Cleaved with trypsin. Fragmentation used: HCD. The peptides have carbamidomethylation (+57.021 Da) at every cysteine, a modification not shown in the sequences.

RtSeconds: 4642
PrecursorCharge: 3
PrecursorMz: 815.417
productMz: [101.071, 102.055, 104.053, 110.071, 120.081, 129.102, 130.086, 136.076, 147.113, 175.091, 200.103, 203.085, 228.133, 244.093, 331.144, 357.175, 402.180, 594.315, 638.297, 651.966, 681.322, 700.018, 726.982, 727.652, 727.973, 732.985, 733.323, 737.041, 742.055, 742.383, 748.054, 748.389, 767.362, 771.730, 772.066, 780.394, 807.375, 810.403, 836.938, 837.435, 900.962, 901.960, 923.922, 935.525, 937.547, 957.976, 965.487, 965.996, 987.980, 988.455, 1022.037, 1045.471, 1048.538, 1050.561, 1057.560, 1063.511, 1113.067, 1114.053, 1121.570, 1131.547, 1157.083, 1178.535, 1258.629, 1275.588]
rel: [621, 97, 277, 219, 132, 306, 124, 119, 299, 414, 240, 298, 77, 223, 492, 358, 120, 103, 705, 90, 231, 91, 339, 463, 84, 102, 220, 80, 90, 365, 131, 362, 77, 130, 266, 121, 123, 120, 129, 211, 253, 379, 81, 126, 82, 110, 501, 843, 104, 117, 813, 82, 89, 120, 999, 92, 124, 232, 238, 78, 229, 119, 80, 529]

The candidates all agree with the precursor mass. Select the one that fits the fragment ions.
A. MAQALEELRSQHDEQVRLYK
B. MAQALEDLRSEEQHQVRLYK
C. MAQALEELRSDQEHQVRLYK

A (MAQALEELRSQHDEQVRLYK). For the b and y ions, the match counts are 13 for A, 10 for B and 10 for C.

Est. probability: 99%
Fragment matches: 101.071 [immonium Q], 102.055 [immonium E], 104.053 [immonium M], 110.071 [immonium H], 129.102 [y1-H2O], 130.086 [y1-NH3], 136.076 [immonium Y], 147.113 [y1], 175.091 [a2], 203.085 [b2], 331.144 [b3], 357.175 [internal-EQV], 402.180 [b4], 594.315 [y9 2+], 748.054 [y18 3+], 771.730 [y19 3+], 772.066 [y19 3+ isotope], 900.962 [y14 2+], 935.525 [y7], 965.487 [y15 2+], 965.996 [y15 2+ isotope], 1022.037 [y16 2+], 1048.538 [y17-H2O 2+], 1050.561 [y8], 1057.560 [y17 2+], 1113.067 [y18-NH3 2+], 1121.570 [y18 2+], 1157.083 [y19 2+]